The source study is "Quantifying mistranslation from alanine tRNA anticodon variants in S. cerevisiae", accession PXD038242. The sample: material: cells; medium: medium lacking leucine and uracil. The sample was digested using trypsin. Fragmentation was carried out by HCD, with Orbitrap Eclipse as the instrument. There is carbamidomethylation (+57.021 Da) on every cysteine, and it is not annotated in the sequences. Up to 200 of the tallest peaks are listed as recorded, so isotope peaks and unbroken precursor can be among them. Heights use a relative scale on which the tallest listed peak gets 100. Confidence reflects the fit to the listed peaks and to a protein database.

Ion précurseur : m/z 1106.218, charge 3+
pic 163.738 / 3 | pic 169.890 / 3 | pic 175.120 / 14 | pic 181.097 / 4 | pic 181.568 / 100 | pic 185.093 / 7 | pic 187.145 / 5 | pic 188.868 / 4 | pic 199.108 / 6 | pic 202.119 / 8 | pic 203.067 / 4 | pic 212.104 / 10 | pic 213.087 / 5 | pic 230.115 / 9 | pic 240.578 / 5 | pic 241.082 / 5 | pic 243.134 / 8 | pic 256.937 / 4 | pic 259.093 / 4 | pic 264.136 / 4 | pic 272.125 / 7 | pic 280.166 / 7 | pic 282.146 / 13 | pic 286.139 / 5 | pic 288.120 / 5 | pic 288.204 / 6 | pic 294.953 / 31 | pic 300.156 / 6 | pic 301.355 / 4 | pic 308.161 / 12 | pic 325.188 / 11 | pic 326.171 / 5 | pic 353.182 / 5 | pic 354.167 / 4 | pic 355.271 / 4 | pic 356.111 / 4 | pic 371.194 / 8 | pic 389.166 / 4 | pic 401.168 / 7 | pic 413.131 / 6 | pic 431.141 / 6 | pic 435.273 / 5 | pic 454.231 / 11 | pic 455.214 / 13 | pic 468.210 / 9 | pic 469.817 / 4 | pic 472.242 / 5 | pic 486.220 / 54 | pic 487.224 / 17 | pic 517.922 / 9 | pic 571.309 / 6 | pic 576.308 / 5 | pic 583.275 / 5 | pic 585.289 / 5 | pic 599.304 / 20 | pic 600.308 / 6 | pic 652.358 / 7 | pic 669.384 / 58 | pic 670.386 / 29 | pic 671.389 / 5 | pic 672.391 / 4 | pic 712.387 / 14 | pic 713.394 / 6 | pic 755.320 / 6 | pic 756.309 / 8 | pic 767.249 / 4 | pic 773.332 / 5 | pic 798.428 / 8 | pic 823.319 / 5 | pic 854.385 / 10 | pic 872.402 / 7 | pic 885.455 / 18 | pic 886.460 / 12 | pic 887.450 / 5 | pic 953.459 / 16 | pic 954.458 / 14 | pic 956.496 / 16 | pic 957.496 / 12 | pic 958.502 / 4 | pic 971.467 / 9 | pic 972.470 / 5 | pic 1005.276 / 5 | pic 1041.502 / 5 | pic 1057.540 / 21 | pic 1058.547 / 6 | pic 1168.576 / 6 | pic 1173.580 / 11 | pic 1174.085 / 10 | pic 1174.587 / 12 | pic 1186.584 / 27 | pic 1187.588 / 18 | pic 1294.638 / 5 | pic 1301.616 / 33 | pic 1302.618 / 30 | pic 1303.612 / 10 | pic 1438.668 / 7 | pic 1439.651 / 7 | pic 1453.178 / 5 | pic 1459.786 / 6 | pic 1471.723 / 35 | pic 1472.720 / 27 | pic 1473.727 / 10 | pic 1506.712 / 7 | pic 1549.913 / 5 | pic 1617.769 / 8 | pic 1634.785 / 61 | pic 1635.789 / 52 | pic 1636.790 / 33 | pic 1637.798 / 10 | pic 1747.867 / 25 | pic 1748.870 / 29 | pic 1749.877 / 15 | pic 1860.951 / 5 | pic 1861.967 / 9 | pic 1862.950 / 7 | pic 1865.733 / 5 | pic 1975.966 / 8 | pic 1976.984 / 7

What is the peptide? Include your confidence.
{"QTLEEDGVVPTTADIIYK(ac)DETASEPHFLR": 0.99}

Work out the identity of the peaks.
1634.785  y13
669.384  y5
486.220  int(PTTAD)
1635.789  y13 iso1
1471.723  y12
1636.790  y13 iso2
1301.616  y11
1302.618  y11 iso1
1748.870  y14 iso1
670.386  y5 iso1
1186.584  y10
1472.720  y12 iso1
1747.867  y14
1057.540  y9
599.304  int(PTTADI)
885.455  y7
1187.588  y10 iso1
487.224  int(PTTAD) iso1
956.496  y8
953.459  b9-H2O
1749.877  y14 iso2
954.458  b9-H2O iso1
175.120  y1
282.146  int(PTT-H2O)
455.214  b4-NH3
957.496  y8 iso1
886.460  y7 iso1
1174.587  y20^2+ iso2
454.231  b4-H2O
325.188  b3-H2O
1173.580  y20^2+
212.104  b2-H2O
1174.085  y20^2+ iso1
1637.798  y13 iso3
1303.612  y11 iso2
854.385  b8-H2O
1473.727  y12 iso2
971.467  b9
230.115  b2
1861.967  y15 iso1
756.309  b7-NH3
371.194  int(DGVV)
243.134  int(LE)
798.428  y6
202.119  a2
1617.769  y13-NH3
1975.966  y16
272.125  int(DGV)
872.402  b8
1976.984  y16 iso1
1438.668  b14-H2O
1506.712  b27-NH3^2+
1439.651  b14-NH3
652.358  y5-NH3
401.168  int(EDGV)
199.108  int(PT)
1168.576  y10-H2O
300.156  int(PTT)
600.308  int(PTTADI) iso1
288.204  y2
755.320  b7-H2O
1058.547  y9 iso1
431.141  int(EEDG)
472.242  b4
972.470  b9 iso1
585.289  y10-NH3^2+
326.171  b3-NH3
1860.951  y15
583.275  b5-H2O
286.139  int(K(ac)D)
288.120  int(TAD)
435.273  y3
671.389  y5 iso2
213.087  b2-NH3
773.332  b7
241.082  int(EE-H2O)
389.166  int(TTAD)
958.502  y8 iso2
672.391  y5 iso3
181.097  int(PT-H2O)
259.093  int(EE)

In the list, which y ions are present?
y1, y2, y3, y5, y6, y7, y8, y9, y10, y11, y12, y13, y14, y15, y16 and y20.